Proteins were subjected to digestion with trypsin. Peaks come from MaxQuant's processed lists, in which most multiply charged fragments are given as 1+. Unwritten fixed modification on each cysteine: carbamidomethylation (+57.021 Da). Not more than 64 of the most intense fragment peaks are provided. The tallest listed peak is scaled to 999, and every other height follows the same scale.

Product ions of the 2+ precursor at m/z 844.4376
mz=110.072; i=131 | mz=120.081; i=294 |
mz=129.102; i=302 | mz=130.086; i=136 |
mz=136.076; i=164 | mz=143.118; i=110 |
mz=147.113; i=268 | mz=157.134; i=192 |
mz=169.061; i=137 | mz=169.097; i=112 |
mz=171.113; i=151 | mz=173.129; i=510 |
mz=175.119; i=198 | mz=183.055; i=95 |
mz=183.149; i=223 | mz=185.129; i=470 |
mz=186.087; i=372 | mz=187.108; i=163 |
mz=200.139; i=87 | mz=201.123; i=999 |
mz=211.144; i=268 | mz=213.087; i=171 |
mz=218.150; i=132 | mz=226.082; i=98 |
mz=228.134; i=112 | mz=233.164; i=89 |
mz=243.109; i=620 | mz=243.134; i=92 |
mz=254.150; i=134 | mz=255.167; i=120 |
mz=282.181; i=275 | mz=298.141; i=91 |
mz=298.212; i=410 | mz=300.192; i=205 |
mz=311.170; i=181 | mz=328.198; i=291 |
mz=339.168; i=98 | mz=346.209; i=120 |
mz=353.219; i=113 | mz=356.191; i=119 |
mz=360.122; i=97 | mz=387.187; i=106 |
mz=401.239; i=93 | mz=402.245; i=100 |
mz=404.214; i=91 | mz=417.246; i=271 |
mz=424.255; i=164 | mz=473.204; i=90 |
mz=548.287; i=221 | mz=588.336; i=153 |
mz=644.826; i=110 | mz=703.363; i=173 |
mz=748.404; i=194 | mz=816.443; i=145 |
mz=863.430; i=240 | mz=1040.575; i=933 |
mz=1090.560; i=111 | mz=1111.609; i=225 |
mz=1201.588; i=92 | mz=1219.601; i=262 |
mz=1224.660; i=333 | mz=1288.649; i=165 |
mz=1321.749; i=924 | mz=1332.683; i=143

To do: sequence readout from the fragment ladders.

The precursor, m/z 844.4376 with charge state 2+, has neutral mass 1686.861 Da.

y ions, from the C-terminus, starting at water plus a proton (19.018):
y1 147.113: +128.095 = K
y2 218.150: +71.037 = A
y3 346.209: +128.059 = Q
y4 417.246: +71.037 = A
y5 548.287: +131.041 = M
y7 748.404: +200.117 = a gap that could be L/I + S, or T + V
y8 863.430: +115.026 = D
y10 1090.560: +227.130 = a gap that could be A + R, or L/I + N, or Q + V
y11 1219.601: +129.041 = E
y12 1332.683: +113.082 = L/I
Last y -> MH+ (whole peptide): 355.18 = a gap that this step does not resolve

Here is the b series, read from the N-terminus and starting from a proton (1.007):
b2 186.087: +185.080 = a gap that could be A + N, or G + Q
b3 243.109: +57.022 = G
b4 356.191: +113.082 = L/I

These steps get as far as [gap 185.080]GLLE[gap 227.130]D[gap 200.117]MAQAK, leaving the gaps open. Each L may be isoleucine.

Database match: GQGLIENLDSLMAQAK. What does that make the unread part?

The gap of 185.080 is GQ, calculated 185.080.
The gap of 227.130 is NL, calculated 227.127.
The gap of 200.117 is SL, calculated 200.116.
Whole peptide: calculated 1686.861 Da, measured 1686.861.

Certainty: near certain
Fragment annotation:
- 147.113: y1
- 218.150: y2
- 346.209: y3
- 417.246: y4
- 548.287: y5
- 748.404: y7
- 863.430: y8
- 1090.560: y10
- 1219.601: y11
- 1332.683: y12
- 186.087: b2
- 243.109: b3
- 356.191: b4
- 129.102: y1-18
- 130.086: y1-17
- 200.139: y2-18
- 201.123: y2-17
- 328.198: y3-18
- 1201.588: y11-18
- 169.061: b2-17
- 226.082: b3-17
- 339.168: b4-17